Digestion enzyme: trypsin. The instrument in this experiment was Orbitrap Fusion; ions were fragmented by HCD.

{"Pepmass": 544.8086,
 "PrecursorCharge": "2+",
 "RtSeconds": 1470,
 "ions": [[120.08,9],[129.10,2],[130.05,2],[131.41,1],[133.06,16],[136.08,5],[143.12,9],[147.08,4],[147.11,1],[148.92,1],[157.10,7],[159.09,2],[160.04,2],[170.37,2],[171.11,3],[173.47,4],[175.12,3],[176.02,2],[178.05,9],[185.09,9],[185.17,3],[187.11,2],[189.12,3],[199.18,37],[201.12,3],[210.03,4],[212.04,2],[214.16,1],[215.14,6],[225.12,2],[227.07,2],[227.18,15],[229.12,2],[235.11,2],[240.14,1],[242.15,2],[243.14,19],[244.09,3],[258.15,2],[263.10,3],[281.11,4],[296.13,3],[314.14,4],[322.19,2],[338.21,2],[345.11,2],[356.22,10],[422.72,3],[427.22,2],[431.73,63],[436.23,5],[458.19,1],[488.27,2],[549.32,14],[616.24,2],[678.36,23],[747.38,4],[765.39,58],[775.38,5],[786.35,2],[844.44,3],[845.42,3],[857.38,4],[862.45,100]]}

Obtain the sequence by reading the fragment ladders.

At charge 2+, a precursor m/z of 544.8086 gives a neutral mass of 1087.603 Da.

y series | from C-terminus | start H2O + H+ (19.018):
y1 175.12: +156.10 = R
y2 322.19: +147.07 = F
y3 436.23: +114.04 = N
y4 549.32: +113.09 = L/I
y5 678.36: +129.04 = E
y6 765.39: +87.03 = S
y7 862.45: +97.06 = P
End of the y ladder to MH+: 226.16 = tentatively L/I + L/I

What the steps support is [gap 226.16]PSELNFR; they leave the rest open. Any L could be I.

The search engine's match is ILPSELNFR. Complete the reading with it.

- IL: calculated 226.168, observed 226.16
Its calculated mass is 1087.603 Da, and the precursor gives 1087.603.

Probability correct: 99%
Fragment annotation:
120.08: immonium F
157.10: int(PS-CO)
175.12: y1
185.09: int(PS)
199.18: a2
215.14: int(EL-CO)
225.12: int(EL-H2O)
227.18: b2
243.14: int(EL)
296.13: int(PSE-H2O)
314.14: int(PSE)
322.19: y2
422.72: y7-H2O(2+)
427.22: int(LPSE)
431.73: y7(2+)
436.23: y3
488.27: y8(2+)
549.32: y4
678.36: y5
747.38: y6-H2O
765.39: y6
844.44: y7-H2O
845.42: y7-NH3
862.45: y7